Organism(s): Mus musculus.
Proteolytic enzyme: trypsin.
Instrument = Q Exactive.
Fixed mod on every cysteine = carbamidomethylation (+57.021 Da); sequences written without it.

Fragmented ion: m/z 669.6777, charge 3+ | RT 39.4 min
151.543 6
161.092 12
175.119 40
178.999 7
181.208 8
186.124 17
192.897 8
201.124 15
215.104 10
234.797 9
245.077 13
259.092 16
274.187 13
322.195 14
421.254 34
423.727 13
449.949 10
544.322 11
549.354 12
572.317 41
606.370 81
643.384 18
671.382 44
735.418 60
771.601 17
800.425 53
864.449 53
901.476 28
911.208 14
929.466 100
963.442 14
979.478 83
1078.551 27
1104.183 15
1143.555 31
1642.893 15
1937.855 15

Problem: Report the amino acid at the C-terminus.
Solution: That is arginine (R).

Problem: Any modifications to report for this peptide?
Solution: Modifications to report: none.

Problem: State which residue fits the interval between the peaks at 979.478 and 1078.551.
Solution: The gap comes to 99.073. The residue that fits is valine (V), residue mass 99.068.

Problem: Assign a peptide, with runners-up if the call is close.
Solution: TSGRVAVEEVDEEGKFVR
Match confidence: near certain

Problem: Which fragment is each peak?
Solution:
b9: 929.466
y8: 979.478
y5: 606.370
y6: 735.418
b8: 800.425
y7: 864.449
b7: 671.382
b6: 572.317
y1: 175.119
y3: 421.254
b11: 1143.555
a9: 901.476
y9: 1078.551
a7: 643.384
internal GK: 186.124
internal EE: 259.092
internal DE: 245.077
y7-H2O 2+: 423.727
y2: 274.187
y4: 549.354
a2: 161.092
a6: 544.322
internal VD: 215.104

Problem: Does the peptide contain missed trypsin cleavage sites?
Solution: The enzyme failed to cut after R4 and K15, giving a count of 2.

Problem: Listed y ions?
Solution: y1, y2, y3, y4, y5, y6, y7, y8 and y9.

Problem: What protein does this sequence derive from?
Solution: Prelamin-A/C (Lmna, P48678), residues 436 to 453.

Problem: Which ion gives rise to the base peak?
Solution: The annotation at m/z 929.466 is b9, which stands for the first 9 residues (TSGRVAVEE), charge 1+.